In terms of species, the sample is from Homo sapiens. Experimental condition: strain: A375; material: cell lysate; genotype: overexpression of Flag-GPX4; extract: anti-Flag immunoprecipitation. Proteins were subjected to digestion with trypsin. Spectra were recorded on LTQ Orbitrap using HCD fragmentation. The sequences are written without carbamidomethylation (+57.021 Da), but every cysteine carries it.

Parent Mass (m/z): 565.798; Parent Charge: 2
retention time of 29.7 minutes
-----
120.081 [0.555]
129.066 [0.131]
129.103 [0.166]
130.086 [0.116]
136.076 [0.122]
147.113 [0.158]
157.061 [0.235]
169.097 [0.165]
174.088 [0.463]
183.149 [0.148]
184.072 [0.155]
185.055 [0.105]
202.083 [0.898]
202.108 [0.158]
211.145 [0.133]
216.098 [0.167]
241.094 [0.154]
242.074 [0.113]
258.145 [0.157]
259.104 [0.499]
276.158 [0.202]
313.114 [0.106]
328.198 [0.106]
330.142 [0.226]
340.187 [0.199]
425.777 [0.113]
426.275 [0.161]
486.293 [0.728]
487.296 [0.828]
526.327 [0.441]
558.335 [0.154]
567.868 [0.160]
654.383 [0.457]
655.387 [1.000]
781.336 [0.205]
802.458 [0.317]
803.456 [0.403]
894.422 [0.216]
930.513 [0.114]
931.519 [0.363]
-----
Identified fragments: [(147.113, "y1"), (276.158, "y2"), (486.293, "y4"), (654.383, "y6"), (202.083, "b2"), (259.104, "b3"), (330.142, "b4"), (129.103, "y1-H2O"), (130.086, "y1-NH3"), (258.145, "y2-H2O"), (184.072, "b2-H2O"), (185.055, "b2-NH3"), (241.094, "b3-H2O"), (313.114, "b4-NH3"), (174.088, "a2"), (129.066, "internal GA"), (169.097, "internal PA"), (183.149, "internal PI-CO"), (211.145, "internal PI"), (216.098, "internal SGA"), (340.187, "internal PIE"), (120.081, "immonium F")]
Proposed peptide: NSGAFPAPIEK, 99%
Elemental formula: C51H79N13O16; Theoretical neutral mass: 1129.5768 Da; Share of listed intensity explained: 54%; Bond coverage: 7 of 10; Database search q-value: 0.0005; Neutral mass: 1129.581 Da; Peptide ends: one end was not made by the enzyme; Order not fixed by the main ion series: N1-S2, P6-A7, P8-I9